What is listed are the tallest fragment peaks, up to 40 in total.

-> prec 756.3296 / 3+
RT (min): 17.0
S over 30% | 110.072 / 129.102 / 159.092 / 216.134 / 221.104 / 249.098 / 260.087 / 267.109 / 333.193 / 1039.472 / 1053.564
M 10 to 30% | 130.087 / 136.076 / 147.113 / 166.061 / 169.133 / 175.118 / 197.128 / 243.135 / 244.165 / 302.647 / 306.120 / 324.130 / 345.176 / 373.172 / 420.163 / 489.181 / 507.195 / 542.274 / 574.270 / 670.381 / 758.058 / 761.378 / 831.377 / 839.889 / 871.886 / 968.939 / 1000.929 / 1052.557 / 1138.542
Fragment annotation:
147.113 → y1+
333.193 → y2+
574.270 → y8++
871.886 → y13++
1000.929 → y16++
267.109 → b2+
324.130 → b3+
129.102 → y1-H2O+
130.087 → y1-NH3+
542.274 → y8-CH4SO++
839.889 → y13-CH4SO++
968.939 → y16-CH4SO++
249.098 → b2-H2O+
306.120 → b3-H2O+
420.163 → b4-H2O+
507.195 → b5-H2O+
110.072 → imm(H)
136.076 → imm(Y)
159.092 → imm(W)
Best candidate: EHGNSPGYYDGRYW[+3.9949]TM[+15.9949]WK
Certainty: less likely

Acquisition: The sample is from Brachypodium distachyon. Sample details: material: leaf; health: healthy; extract: co-immunoprecipitation eluate, in-gel trypsin digest. Protease used: trypsin. Mass spectrometer Q Exactive HF, fragmentation HCD.